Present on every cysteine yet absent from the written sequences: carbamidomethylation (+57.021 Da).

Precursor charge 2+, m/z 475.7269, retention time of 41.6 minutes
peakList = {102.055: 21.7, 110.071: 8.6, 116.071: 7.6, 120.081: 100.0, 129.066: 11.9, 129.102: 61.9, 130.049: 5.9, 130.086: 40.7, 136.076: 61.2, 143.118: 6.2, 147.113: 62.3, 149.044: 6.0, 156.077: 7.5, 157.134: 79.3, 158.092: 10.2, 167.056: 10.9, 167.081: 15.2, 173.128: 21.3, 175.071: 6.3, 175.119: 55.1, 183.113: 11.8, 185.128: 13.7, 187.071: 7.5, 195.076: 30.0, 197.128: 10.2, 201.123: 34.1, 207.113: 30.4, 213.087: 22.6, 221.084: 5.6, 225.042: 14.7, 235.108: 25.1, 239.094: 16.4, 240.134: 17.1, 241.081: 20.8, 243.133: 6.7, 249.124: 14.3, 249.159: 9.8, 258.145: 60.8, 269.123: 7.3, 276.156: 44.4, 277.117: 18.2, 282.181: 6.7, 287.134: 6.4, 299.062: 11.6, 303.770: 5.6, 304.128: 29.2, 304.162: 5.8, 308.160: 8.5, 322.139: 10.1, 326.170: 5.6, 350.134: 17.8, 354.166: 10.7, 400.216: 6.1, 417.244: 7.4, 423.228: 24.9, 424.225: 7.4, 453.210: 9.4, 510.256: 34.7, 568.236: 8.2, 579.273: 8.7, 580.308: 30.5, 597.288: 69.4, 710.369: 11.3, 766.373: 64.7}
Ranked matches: {"[Gln->pyro-Glu]-QELSSFEK": 0.99}
Mods: cyclisation to pyroglutamate on the N-terminus
Elemental formula: C42H63N9O16
Intensity explained: 45%
Cleavages seen: 6 of 7
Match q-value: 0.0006
Residues whose order the peaks leave open: Q1-E2
Labelled peaks:
147.113,y1
276.156,y2
423.228,y3
510.256,y4
597.288,y5
710.369,y6
241.081,b2
354.166,b3
129.102,y1-H2O
130.086,y1-NH3
258.145,y2-H2O
579.273,y5-H2O
213.087,a2
326.170,a3
304.128,internal SSF-H2O
322.139,internal SSF
102.055,imm E
120.081,imm F

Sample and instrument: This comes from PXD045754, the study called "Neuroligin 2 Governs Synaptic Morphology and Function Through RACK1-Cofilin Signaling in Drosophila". Sampled organism(s): Drosophila melanogaster. Conditions of this sample: extract: affinity pull-down. The protease here was trypsin. The peptide ions were fragmented by HCD; the mass spectrometer was Q Exactive.